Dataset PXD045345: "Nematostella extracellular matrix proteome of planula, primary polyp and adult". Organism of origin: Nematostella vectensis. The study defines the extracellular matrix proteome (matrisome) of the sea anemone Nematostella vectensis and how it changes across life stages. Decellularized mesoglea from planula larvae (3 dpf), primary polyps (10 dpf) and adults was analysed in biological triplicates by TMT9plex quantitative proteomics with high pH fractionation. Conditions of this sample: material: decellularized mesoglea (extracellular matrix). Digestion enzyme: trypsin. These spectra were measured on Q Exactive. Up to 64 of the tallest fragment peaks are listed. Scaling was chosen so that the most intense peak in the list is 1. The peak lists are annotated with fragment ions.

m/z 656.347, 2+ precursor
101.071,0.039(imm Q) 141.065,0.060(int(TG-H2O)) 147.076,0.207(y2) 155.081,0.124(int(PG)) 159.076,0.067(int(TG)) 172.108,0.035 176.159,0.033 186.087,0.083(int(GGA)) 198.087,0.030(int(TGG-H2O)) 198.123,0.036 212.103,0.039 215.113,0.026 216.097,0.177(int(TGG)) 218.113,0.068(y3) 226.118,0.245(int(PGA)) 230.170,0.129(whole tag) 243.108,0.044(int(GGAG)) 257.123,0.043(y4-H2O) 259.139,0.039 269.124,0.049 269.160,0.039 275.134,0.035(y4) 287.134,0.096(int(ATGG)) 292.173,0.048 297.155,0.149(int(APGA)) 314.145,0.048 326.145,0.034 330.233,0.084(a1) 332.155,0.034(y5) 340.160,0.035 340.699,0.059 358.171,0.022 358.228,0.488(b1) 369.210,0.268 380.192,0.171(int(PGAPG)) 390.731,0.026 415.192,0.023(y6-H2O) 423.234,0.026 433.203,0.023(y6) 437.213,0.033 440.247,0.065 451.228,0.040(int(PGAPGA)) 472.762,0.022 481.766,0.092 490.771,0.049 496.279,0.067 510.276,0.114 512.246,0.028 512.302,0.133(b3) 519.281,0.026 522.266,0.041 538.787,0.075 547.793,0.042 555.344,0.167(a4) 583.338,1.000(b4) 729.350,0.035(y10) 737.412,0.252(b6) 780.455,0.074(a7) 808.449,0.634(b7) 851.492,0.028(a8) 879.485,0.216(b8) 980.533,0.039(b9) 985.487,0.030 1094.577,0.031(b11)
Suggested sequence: (tmt)-QPGAPGAATGGAGA, confident, 99%
Modified residues: a TMT 6/10/11-plex tag on the N-terminus
Share of listed intensity explained: 77%
Cleavages seen: 10 of 13
Organism: Nematostella vectensis
Termini: one end was not made by the enzyme